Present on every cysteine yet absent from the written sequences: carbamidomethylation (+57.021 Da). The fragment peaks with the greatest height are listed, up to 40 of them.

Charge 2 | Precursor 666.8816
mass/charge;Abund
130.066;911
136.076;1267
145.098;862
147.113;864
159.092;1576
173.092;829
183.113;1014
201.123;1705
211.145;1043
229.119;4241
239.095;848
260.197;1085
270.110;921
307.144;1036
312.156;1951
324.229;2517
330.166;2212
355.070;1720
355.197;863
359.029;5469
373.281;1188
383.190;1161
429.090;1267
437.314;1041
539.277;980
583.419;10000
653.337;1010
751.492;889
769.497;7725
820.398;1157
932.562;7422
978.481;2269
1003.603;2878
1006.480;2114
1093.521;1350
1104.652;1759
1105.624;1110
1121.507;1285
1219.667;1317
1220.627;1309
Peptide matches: {"LDTAYWPLLLK": "secure, 99%"}
Modifications: none | Formula: C66H101N13O16 | Precursor error: -0.2 ppm | Bond coverage: 9 of 10 | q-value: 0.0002 | Precursor neutral mass: 1331.749 Da
Fragment matches: 147.113 -> y1 | 260.197 -> y2 | 373.281 -> y3 | 583.419 -> y5 | 769.497 -> y6 | 932.562 -> y7 | 1003.603 -> y8 | 1104.652 -> y9 | 1219.667 -> y10 | 229.119 -> b2 | 330.166 -> b3 | 312.156 -> b3-18 | 383.190 -> b4-18 | 201.123 -> a2 | 145.098 -> int. TA-28 | 173.092 -> int. TA | 211.145 -> int. PL | 324.229 -> int. PLL | 437.314 -> int. PLLL | 136.076 -> Y immonium | 159.092 -> W immonium

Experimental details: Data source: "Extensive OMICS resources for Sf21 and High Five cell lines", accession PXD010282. Species in the dataset: Spodoptera frugiperda and Trichoplusia ni. Recorded for this sample: strain: High Five; material: cells; extract: tryptic peptides, high pH reversed-phase prefractionated; method: MaxQuant Andromeda peak list, HCD FTMS. Digestion protease: trypsin. Peaks come from MaxQuant's processed lists, in which most multiply charged fragments are given as 1+.